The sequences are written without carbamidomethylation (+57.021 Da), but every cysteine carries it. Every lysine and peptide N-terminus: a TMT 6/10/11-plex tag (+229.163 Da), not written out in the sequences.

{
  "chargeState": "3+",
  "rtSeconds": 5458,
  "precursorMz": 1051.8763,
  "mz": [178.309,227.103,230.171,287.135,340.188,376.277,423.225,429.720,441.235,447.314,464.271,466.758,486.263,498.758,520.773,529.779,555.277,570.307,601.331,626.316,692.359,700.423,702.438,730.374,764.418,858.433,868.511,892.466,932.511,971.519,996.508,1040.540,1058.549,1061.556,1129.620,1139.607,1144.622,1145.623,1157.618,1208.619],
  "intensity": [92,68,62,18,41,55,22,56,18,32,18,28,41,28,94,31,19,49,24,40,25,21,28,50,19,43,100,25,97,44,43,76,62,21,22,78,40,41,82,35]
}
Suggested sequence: AYHEQLSVPEITNAVFEPASM[+15.9949]M[+15.9949]AK (highly likely, 90%)
Modified residues: oxidation on M21 and oxidation on M22 | Elemental formula: C134[13C]8H223N31[15N]2O43S2 | Monoisotopic mass: 3152.5928 Da | Error: +4.5 ppm | Measured neutral mass: 3152.607 Da | Order taken from the database: A1-Y2, P9-E10, I11-E17, P18-M22
Fragment matches:
m/z 376.277: y1
m/z 447.314: y2
m/z 996.508: y7
m/z 498.758: y7²⁺
m/z 464.271: b2
m/z 601.331: b3
m/z 730.374: b4
m/z 858.433: b5
m/z 429.720: b5²⁺
m/z 971.519: b6
m/z 486.263: b6²⁺
m/z 1058.549: b7
m/z 529.779: b7²⁺
m/z 1157.618: b8
m/z 692.359: b10²⁺
m/z 764.418: y5-CH4SO
m/z 932.511: y7-CH4SO
m/z 466.758: y7-CH4SO²⁺
m/z 1061.556: y8-CH4SO
m/z 1208.619: y9-CH4SO
m/z 1040.540: b7-H2O
m/z 520.773: b7-H2O²⁺
m/z 1139.607: b8-H2O
m/z 570.307: b8-H2O²⁺
m/z 1129.620: a8
m/z 227.103: internal PE
m/z 287.135: internal TNA
m/z 340.188: internal PEI
m/z 441.235: internal PEIT
m/z 555.277: internal PEITN
m/z 626.316: internal PEITNA
m/z 230.171: intact tag

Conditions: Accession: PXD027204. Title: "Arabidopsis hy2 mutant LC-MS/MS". Organism of origin: Arabidopsis thaliana. Recorded for this sample: strain: Col-4; material: seedlings; genotype: wild type; medium: half-strength Murashige and Skoog, 1% sucrose, agar; fraction: 5. Enzyme used for proteolysis: trypsin. The mass spectrometer used was Orbitrap Fusion Lumos, with HCD as the fragmentation method.